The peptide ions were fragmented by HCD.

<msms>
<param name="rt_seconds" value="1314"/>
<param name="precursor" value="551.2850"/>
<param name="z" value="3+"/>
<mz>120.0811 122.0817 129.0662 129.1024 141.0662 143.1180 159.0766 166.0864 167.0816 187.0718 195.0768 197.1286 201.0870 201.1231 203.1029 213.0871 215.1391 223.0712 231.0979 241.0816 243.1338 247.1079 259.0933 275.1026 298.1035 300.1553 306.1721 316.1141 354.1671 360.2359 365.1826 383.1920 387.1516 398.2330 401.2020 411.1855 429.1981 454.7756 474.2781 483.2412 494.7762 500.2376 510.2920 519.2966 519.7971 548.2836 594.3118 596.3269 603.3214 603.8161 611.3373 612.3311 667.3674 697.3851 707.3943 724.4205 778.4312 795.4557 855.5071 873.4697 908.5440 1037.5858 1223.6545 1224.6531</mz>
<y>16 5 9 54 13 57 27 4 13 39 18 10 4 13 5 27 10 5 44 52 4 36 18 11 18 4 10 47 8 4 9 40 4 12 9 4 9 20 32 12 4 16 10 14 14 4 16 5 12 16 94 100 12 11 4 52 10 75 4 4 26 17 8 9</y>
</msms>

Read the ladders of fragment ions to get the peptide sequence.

For the precursor at m/z 551.2850 in charge state 3+, the neutral mass is 1650.833 Da.

Starting from water plus a proton (19.018), the y series reads from the C-terminus:
y ion 360.2359: +341.2181 = an open gap
y ion 474.2781: +114.0422 = N
y ion 611.3373: +137.0592 = H
y ion 724.4205: +113.0832 = L/I
y ion 795.4557: +71.0352 = A
y ion 908.5440: +113.0883 = L/I
y ion 1037.5858: +129.0418 = E
y ion 1223.6545: +186.0687 = a gap consistent with W, or A + D, or E + G
Subtract the last y ion from the whole peptide (MH+): 428.19 = an open gap

b fragments, read from the N-terminus, starting with one proton (1.007):
b2 259.0933: +258.0860 = possibly E + E
b3 316.1141: +57.0208 = G
b4 429.1981: +113.0840 = L/I

Putting the steps together: [gap 258.0860]GL[gap 186.0687]ELALHN[gap 341.2181]. This is not a full sequence. Mass does not tell L from I, so L stands for either.

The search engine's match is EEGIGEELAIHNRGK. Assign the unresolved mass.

258.0860: EE, 258.085 by calculation
186.0687: GE, 186.064 by calculation
341.2181: RGK, 341.218 by calculation
Whole peptide: calculated 1650.833 Da, measured 1650.833.

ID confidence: very high, 99%
Assigned peaks: 360.2359: y3; 474.2781: y4; 611.3373: y5; 306.1721: y5++; 724.4205: y6; 795.4557: y7; 398.2330: y7++; 908.5440: y8; 454.7756: y8++; 1037.5858: y9; 519.2966: y9++; 1223.6545: y11; 612.3311: y11++; 697.3851: y13++; 259.0933: b2; 316.1141: b3; 429.1981: b4; 129.1024: y1-H2O; 594.3118: y5-NH3; 707.3943: y6-NH3; 778.4312: y7-NH3; 510.2920: y9-H2O++; 603.3214: y11-H2O++; 603.8161: y11-NH3++; 241.0816: b2-H2O; 298.1035: b3-H2O; 411.1855: b4-H2O; 231.0979: a2; 401.2020: a4; 159.0766: internal EG-CO; 187.0718: internal EG; 215.1391: internal EL-CO; 243.1338: internal EL; 300.1553: internal EGI; 519.7971: y9++ isotope; 1224.6531: y11 isotope